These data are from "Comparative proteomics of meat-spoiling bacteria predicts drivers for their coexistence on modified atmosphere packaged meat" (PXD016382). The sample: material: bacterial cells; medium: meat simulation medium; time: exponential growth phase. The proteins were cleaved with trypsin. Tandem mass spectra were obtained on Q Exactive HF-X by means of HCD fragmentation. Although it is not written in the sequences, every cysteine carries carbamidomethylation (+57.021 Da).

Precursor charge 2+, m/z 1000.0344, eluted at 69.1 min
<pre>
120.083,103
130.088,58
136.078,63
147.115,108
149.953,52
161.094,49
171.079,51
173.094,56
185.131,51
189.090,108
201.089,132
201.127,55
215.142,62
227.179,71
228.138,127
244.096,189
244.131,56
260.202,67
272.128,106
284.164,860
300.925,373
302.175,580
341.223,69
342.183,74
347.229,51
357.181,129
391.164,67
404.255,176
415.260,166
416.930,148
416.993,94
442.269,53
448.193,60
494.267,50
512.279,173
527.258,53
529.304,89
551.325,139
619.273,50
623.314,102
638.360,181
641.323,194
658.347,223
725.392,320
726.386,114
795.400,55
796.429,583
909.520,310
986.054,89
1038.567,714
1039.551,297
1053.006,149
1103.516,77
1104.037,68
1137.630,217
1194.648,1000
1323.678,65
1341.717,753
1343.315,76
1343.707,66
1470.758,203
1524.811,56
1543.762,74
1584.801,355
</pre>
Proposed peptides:
* STLLNEFGVEIASSFGSLK, probability 99%
Modifications: none; Calculated mass: 1998.0310 Da; Intensity explained: 77%; Bonds covered: 17 of 18; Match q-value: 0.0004; From protein: Alanine--glyoxylate aminotransferase family protein (RAK27_04655, A0AAW9JQS2); Taxon: Carnobacterium maltaromaticum; Observed mass: 1998.054 Da; Order not shown by the fragments: S1-T2
Assigned peaks: {"y1": 147.115, "y2": 260.202, "y3": 347.229, "y4": 404.255, "y5": 551.325, "y6": 638.360, "y7": 725.392, "y8": 796.429, "y9": 909.520, "y10": 1038.567, "y11": 1137.630, "y12": 1194.648, "y13": 1341.717, "y14": 1470.758, "y15": 1584.801, "b2": 189.090, "b3": 302.175, "b4": 415.260, "b5": 529.304, "b6": 658.347, "y1-17": 130.088, "b2-18": 171.079, "b3-18": 284.164, "b5-17": 512.279, "b6-17": 641.323, "b13-18": 1343.707, "a2": 161.094, "internal IA": 185.131, "internal SL": 201.127, "internal TL": 215.142, "internal LL": 227.179, "internal LN": 228.138, "internal NE": 244.096, "internal LLN": 341.223, "internal LNE": 357.181, "internal NEF": 391.164, "internal TLLN": 442.269, "imm(F)": 120.083}